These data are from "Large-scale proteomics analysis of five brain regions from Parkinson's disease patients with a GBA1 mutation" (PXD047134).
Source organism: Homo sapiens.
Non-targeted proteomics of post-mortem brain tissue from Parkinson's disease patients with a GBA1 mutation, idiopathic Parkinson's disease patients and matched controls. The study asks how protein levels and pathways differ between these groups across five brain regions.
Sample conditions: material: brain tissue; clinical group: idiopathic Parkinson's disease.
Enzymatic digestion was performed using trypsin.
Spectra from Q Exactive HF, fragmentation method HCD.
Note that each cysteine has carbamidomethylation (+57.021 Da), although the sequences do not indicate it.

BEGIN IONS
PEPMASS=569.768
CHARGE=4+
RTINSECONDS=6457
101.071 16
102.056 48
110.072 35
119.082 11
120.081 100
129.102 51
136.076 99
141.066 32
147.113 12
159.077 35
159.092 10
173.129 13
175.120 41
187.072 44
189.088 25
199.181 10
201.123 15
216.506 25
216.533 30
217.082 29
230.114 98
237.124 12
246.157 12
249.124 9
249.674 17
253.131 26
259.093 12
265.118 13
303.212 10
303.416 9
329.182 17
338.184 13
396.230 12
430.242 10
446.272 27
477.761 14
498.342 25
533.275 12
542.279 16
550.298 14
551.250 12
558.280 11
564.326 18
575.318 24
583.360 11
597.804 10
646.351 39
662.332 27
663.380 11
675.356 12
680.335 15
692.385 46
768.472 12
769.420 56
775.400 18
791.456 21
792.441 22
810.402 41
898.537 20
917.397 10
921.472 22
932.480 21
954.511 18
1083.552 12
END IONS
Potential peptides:
  ADETKDEQFEEYVQNFKR: 99%
Molecular formula: C99H146N26O36; Intensity explained: 40%; Bonds covered: 9 of 17; From protein: Amphiphysin (AMPH, P49418); Precursor neutral mass: 2275.043 Da; Residues whose order the peaks leave open: A1-D2, E3-Q8, F9-E10, N15-F16
Assignments: imm. F (120.08), imm. Y (136.08), imm. E (102.06), y5 (692.39), b2 (187.07), y1 (175.12), a2 (159.08), y6 (791.46), y7 (954.51), y4 (564.33), imm. Q (101.07), y8^2 (542.28), y10^2 (680.34), y7^2 (477.76), y5-NH3^2 (338.18), y8-H2O^2 (533.28), y5-NH3 (675.36), y8 (1083.55), y6^2 (396.23), y9-H2O^2 (597.80), y2 (303.21), b8 (917.40)